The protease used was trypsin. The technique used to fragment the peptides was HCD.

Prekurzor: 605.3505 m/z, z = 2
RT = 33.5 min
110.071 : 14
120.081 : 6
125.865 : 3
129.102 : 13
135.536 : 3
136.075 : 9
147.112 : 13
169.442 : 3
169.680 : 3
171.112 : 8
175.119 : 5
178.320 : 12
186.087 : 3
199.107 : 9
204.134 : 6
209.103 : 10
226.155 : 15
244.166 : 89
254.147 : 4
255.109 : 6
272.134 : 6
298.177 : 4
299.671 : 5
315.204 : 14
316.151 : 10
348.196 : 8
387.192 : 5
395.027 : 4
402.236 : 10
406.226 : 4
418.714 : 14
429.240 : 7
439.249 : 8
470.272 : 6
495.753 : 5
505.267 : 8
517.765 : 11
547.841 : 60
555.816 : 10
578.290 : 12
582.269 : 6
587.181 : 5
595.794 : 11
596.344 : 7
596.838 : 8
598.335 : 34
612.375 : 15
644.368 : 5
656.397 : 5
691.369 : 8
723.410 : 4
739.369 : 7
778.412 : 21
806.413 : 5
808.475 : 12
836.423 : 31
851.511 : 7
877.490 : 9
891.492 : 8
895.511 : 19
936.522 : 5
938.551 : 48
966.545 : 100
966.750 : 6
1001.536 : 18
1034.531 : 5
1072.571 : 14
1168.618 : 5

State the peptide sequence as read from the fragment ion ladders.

The precursor m/z of 605.3505 at charge 2+ translates to a neutral mass of 1208.686 Da.

The y ladder begins at 19.018 (water plus a proton) and is read from the C-terminus:
y1 147.112: +128.094 = K
y2 244.166: +97.054 = P
y3 315.204: +71.038 = A
y4 402.236: +87.032 = S
y6 612.375: +210.139 = a gap consistent with L/I + P
y? 938.551: +326.176 = a gap that this step does not resolve
Step from the last y ion to MH+: 271.14 = a gap consistent with D + R

b series, N-terminal residue first, counted from a proton (1.007):
b2 272.134: +271.127 = a gap consistent with D + R
b4 470.272: +198.138 = possibly V + V
b5 598.335: +128.063 = Q
b7 808.475: +210.140 = a gap consistent with L/I + P
b8 895.511: +87.036 = S
b9 966.545: +71.034 = A
Last b ion to MH+ minus water: 225.14 = a gap consistent with K + P

Partial sequence: <271.127><198.138>Q<210.140>SAPK.

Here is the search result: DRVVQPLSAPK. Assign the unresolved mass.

DR weighs 271.128, for the gap of 271.127.
VV weighs 198.137, for the gap of 198.138.
PL weighs 210.137, for the gap of 210.140.
Total: 1208.688 Da calculated, 1208.686 Da from the precursor.

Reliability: very strong, 99%
Peak labels: 129.102 y1-H2O, 147.112 y1, 226.155 y2-H2O, 244.166 y2, 255.109 b2-NH3, 272.134 b2, 298.177 y3-NH3, 299.671 b5++, 315.204 y3, 348.196 b6++, 402.236 y4, 439.249 b8-H2O++, 470.272 b4, 547.841 y10++, 596.344 precursor-H2O++, 596.838 precursor-NH3++, 598.335 b5, 612.375 y6, 723.410 y7-NH3, 808.475 b7, 877.490 b8-H2O, 895.511 b8, 938.551 y9, 966.545 b9